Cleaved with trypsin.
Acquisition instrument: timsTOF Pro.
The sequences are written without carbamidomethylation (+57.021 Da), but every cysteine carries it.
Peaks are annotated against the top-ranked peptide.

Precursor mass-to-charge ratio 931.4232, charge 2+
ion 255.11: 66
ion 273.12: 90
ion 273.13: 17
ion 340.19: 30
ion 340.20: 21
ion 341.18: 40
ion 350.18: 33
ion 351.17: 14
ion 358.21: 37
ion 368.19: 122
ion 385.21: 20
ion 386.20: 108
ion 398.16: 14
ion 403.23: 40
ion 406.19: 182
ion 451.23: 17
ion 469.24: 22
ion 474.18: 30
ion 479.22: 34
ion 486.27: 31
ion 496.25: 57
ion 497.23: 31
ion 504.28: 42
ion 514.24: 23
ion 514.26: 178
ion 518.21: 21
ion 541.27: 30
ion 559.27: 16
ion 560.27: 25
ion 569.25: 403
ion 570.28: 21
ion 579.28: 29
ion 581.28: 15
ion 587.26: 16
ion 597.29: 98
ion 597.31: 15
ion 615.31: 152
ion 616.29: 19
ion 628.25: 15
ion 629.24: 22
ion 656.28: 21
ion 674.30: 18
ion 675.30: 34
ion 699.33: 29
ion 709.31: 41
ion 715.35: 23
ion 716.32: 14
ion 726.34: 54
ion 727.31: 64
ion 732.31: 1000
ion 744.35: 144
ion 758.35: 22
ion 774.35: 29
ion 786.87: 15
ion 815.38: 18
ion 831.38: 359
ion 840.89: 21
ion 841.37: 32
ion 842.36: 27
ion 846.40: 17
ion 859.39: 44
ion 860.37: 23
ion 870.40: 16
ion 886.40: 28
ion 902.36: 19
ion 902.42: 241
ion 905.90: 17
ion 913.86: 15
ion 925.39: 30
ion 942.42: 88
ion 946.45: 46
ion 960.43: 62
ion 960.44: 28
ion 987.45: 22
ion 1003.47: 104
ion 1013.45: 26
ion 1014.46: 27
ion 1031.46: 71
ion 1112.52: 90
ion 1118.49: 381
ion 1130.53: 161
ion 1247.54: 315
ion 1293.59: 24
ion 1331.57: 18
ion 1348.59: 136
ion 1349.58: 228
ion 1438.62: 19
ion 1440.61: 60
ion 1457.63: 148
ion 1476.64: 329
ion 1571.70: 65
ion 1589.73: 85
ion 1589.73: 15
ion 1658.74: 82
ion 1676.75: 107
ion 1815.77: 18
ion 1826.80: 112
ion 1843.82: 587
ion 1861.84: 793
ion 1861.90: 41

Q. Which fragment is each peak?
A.
406.19 → y3
569.25 → y4
732.31 → y5
831.38 → y6
902.42 → y7
1003.47 → y8
1118.49 → y9
1247.54 → y10
1348.59 → y11
1476.64 → y12
1589.73 → y13
1676.75 → y14
273.12 → b3
386.20 → b4
514.26 → b5
615.31 → b6
744.35 → b7
960.43 → b9
1031.46 → b10
1130.53 → b11
1293.59 → b12
1571.70 → y13-H2O
1658.74 → y14-H2O
255.11 → b3-H2O
368.19 → b4-H2O
496.25 → b5-H2O
497.23 → b5-NH3
597.31 → b6-H2O
726.34 → b7-H2O
841.37 → b8-H2O
842.36 → b8-NH3
942.42 → b9-H2O
1013.45 → b10-H2O
1112.52 → b11-H2O
358.21 → a4
486.27 → a5
1861.84 → precursor
474.18 → internal QTED
1014.46 → b10-H2O isotope

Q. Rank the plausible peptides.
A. GQSLQTEDTAVYYCAR
Confidence: near certain, 99%

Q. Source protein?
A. Ig-like domain-containing protein (GSONMT00035050001, A0A060YJW6, Oncorhynchus mykiss), residues 101 to 116; it is shared, with other genes numbering 8.

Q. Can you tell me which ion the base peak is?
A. At m/z 732.31 the ion is y5, which denotes the last 5 residues (YYCAR), charge 1+.